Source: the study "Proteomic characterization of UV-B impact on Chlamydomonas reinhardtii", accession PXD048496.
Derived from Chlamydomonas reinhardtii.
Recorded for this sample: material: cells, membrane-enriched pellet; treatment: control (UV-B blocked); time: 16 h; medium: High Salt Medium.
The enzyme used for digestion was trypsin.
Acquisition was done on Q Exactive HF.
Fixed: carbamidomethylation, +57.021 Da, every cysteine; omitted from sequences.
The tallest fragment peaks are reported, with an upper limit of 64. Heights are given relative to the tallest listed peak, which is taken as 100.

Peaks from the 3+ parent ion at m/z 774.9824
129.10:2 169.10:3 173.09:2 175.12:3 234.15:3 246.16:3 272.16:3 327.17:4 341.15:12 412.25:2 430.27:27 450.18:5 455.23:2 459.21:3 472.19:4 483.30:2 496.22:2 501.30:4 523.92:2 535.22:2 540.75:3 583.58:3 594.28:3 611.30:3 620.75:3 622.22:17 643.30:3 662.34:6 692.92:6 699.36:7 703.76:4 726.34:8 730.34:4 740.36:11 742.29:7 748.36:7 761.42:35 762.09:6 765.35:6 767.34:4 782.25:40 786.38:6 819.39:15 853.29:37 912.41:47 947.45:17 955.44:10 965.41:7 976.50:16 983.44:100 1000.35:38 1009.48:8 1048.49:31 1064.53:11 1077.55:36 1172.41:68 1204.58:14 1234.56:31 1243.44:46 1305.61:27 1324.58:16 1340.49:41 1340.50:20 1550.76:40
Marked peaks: b4-NH3++ 169.10, y1 175.12, int(PAGD) 341.15, y3 450.18, b12++ 540.75, b7-NH3 594.28, y5 622.22, b8 726.34, b9-H2O 765.35, y6 782.25, y7 853.29, b10 912.41, a11 955.44, b11 983.44, y8 1000.35, y10 1172.41, y11 1243.44, y12 1340.50
Candidate sequences:
- KPAGEGADGEAPAGDFACGDCDR: very strong, 99%
Molecular formula: C92H139N29O38S2; Mass error: -1.0 ppm; Bond coverage: 11 of 22
Looks chimeric with: TATAQTTNPYAPVSK (2+), giving b2 173.09, y2 234.15, y4 430.27, y5 501.30, y7 761.42, y9 976.50, y10 1077.55